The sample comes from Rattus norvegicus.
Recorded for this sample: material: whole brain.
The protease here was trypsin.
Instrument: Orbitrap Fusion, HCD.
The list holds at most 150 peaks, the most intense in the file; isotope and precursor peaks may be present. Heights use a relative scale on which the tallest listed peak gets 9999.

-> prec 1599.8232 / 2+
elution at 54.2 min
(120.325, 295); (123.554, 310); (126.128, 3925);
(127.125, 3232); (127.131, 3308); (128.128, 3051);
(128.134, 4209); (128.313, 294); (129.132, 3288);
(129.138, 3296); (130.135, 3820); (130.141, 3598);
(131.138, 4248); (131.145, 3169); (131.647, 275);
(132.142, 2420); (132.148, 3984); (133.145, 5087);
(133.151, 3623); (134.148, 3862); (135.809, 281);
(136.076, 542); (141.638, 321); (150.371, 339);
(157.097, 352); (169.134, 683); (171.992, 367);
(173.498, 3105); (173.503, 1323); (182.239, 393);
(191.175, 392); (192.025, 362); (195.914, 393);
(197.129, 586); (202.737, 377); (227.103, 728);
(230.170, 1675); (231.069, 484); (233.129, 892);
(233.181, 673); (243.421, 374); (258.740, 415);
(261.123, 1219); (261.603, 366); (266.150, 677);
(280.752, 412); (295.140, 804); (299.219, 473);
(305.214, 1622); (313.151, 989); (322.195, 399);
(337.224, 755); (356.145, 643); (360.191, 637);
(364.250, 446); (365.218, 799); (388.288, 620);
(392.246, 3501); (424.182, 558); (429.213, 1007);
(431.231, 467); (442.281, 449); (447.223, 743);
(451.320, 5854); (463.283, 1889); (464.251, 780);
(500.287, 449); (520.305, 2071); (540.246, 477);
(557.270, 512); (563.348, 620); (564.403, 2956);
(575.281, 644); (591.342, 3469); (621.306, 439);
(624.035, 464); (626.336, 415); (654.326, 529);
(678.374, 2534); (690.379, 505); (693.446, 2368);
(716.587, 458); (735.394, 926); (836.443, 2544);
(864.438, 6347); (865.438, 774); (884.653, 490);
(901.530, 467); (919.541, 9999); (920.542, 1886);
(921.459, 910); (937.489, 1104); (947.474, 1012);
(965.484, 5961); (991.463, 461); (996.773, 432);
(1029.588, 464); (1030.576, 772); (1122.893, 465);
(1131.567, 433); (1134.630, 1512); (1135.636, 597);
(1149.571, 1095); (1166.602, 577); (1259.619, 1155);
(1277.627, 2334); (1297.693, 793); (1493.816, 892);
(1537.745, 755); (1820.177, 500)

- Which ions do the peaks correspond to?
  451.320	y1 +K[TMTpro]
564.403	y2 +L
693.446	y3 +E
919.541	y5 +PE
1134.630	y7 +SQ
1297.693	y8 +Y
1493.816	y10 +PV
392.246	b1 +[TMTpro]-S
463.283	b2 +A
520.305	b3 +G
591.342	b4 +A
678.374	b5 +S
735.394	b6 +G
864.438	b7 +E
965.484	b8 +T
1149.571	b10 +PS
1277.627	b11 +Q
1537.745	b13 +PY
901.530	y5-H2O
1029.588	y6-H2O
1030.576	y6-NH3
947.474	b8-H2O
1131.567	b10-H2O
1259.619	b11-H2O
364.250	a1
563.348	a4
836.443	a7
937.489	a8
169.134	int(PV-CO)
197.129	int(PV)
227.103	int(PE)
233.129	int(PY-CO)
261.123	int(PY)
266.150	int(PAP)
295.140	int(PSQ-H2O)
313.151	int(PSQ)
356.145	int(PEE)
360.191	int(PVY)
365.218	int(PAPV)
429.213	int(PYPA)
431.231	int(APVY)
447.223	int(PVYS)
575.281	int(PVYSQ)
136.076	Imm-Y
305.214	cleaved tag
126.128	reporter ion
127.125	reporter ion
127.131	reporter ion
128.128	reporter ion
128.134	reporter ion
129.132	reporter ion
129.138	reporter ion
130.135	reporter ion
130.141	reporter ion
131.138	reporter ion
131.145	reporter ion
132.142	reporter ion
132.148	reporter ion
133.145	reporter ion
133.151	reporter ion
134.148	reporter ion
865.438	b7 isotope
920.542	y5 isotope
1135.636	y7 isotope

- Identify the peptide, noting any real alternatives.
  [TMTpro]-SAGASGETPSQPYPAPVYSQPEELK[TMTpro]
Match probability: 99%
Could also be: none close

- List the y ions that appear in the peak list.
  y1, y2, y3, y5, y7, y8 and y10.

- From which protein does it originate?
  Membrane-associated guanylate kinase, WW and PDZ domain-containing protein 2 (Magi2, O88382), residues 260 to 284.

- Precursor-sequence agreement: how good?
  Calculated m/z: 1599.8262; error: -1.9 ppm.

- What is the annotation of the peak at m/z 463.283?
  The signal at m/z 463.283 is annotated b2: the first 2 residues (SA), charge 1+.